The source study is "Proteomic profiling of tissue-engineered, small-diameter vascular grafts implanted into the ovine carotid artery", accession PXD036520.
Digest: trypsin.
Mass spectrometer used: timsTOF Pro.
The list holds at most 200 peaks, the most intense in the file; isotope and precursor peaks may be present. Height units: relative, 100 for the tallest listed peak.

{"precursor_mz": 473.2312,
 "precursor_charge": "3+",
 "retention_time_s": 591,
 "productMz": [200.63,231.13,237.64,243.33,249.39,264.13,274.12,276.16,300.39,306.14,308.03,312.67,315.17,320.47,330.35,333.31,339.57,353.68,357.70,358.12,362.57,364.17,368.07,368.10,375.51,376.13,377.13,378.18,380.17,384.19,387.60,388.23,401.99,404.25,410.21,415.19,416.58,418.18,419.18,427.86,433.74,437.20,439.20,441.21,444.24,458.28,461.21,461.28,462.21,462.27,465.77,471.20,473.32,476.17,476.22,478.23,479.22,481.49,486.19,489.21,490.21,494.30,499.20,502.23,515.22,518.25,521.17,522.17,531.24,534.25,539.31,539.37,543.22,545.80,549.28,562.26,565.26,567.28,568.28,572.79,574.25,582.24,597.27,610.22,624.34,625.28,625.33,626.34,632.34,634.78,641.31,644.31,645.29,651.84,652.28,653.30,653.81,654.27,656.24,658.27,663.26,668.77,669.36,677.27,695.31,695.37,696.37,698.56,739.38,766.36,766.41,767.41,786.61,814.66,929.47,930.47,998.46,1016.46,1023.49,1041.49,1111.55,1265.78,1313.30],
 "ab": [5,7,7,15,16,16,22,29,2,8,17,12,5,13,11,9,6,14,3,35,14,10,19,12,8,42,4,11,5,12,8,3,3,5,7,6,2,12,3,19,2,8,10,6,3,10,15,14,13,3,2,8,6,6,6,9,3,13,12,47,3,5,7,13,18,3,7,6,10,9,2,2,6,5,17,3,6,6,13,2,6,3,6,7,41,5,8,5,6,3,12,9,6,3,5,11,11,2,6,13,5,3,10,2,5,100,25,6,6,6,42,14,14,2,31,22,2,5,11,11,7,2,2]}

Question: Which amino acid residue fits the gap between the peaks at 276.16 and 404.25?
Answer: Taking the difference yields 128.09, in agreement with lysine (K), residue mass 128.09.

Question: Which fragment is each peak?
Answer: 274.12 (b2), 276.16 (y2), 306.14 (int YAA), 312.67 (y5^2+), 315.17 (int GKE), 358.12 (int C(+57.02)SQ-H2O), 376.13 (int C(+57.02)SQ), 377.13 (int C(+57.02)SQ isotope), 404.25 (y3), 444.24 (y4-NH3), 461.28 (y4), 471.20 (b4-H2O), 478.23 (int YGKE), 489.21 (b4), 572.79 (y10^2+), 624.34 (y5), 625.33 (y5 isotope), 652.28 (b5), 695.37 (y6), 696.37 (y6 isotope), 766.41 (y7), 767.41 (y7 isotope), 929.47 (y8), 930.47 (y8 isotope)

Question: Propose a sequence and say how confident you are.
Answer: {"IC(+57.02)SQYAAYGKEK": "99%"}